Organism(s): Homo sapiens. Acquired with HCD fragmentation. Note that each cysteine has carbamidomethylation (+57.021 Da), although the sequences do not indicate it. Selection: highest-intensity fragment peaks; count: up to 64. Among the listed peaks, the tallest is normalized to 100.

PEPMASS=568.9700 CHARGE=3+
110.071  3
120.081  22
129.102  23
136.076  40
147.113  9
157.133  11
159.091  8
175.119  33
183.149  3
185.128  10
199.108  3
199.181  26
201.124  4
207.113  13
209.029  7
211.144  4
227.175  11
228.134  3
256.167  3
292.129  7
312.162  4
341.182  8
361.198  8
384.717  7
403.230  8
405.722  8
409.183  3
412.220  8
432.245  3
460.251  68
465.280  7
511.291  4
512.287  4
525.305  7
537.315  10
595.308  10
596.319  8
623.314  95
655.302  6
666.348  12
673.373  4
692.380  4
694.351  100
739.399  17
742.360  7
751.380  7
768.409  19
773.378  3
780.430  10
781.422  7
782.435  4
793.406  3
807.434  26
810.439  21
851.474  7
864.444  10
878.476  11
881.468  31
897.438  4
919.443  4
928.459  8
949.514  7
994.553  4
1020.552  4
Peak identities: 129.102: a1, 136.076: imm. Y, 157.133: internal AI-CO, 175.119: y1, 185.128: internal AI, 228.134: internal IN, 256.167: internal AAI, 292.129: internal AYG, 312.162: y5++, 403.230: y3, 460.251: y4, 623.314: y5, 694.351: y6, 807.434: y7, 878.476: y8, 949.514: y9, 1020.552: y10
Putative peptide: [+43.0058]-IINEATAAAIAYGLDR [99%]
Modifications: carbamylation on the N-terminus; Theoretical neutral mass: 1703.8842 Da; Precursor mass error: +2.3 ppm; Protein match: Putative heat shock 70 kDa protein 7 (HSPA7, P48741); Protein positions: 174-189; Taxon: Homo sapiens; Neutral mass: 1703.888 Da; Residues whose order the peaks leave open: I1-T6, L14-D15